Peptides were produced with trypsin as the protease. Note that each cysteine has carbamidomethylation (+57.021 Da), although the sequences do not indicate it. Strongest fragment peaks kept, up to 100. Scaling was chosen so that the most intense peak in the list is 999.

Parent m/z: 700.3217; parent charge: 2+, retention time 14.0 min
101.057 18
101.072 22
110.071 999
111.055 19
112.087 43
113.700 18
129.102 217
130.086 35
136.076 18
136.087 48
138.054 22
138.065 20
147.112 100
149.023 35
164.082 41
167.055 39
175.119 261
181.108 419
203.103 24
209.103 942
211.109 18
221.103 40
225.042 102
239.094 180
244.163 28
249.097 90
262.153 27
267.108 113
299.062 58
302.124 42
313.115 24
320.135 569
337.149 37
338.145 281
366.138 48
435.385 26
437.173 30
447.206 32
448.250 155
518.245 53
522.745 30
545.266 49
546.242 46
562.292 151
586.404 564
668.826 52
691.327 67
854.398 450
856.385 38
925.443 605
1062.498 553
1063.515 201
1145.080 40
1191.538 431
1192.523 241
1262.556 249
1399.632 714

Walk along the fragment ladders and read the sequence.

The precursor sits at m/z 700.3217 with charge 2+, so the neutral mass is 1398.629 Da.

In the y series, reading runs from the C-terminus and begins at water plus a proton (19.018):
y1 175.119: +156.101 = R
y2 262.153: +87.034 = S
y? 448.250: +186.097 = a gap that may be W, or S + V (this step gives no order)
y? 562.292: +114.042 = N
y? 691.327: +129.035 = E
y? 854.398: +163.071 = Y
y? 925.443: +71.045 = A
y? 1062.498: +137.055 = H
y? 1191.538: +129.040 = E
y? 1262.556: +71.018 = A
From the last y ion up to MH+: 137.08 = H

b ladder as read from the N-terminus, with a proton (1.007) as the base:
b2 209.103: +208.096 = a gap that may be A + H (this step gives no order)
b3 338.145: +129.042 = E
b5 546.242: +208.097 = a gap that may be A + H (this step gives no order)

So far the sequence reads HAEHAYEN{186.097}SR, with masses in place of the unread parts.

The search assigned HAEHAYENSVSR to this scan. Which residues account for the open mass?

SV weighs 186.100, for the gap of 186.097.
The whole peptide comes to 1398.628 Da, against 1398.629 measured.

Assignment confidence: 99%
Explained peaks:
175.119: y1
262.153: y2
448.250: y4
562.292: y5
691.327: y6
854.398: y7
925.443: y8
1062.498: y9
1191.538: y10
1262.556: y11
209.103: b2
338.145: b3
546.242: b5
545.266: y5-NH3
522.745: y9-H2O++
320.135: b3-H2O
181.108: a2
518.245: a5
1399.632: p
249.097: EH-H2O internal
267.108: EH internal
110.071: imm(H)
112.087: imm(R-NH3)
136.076: imm(Y)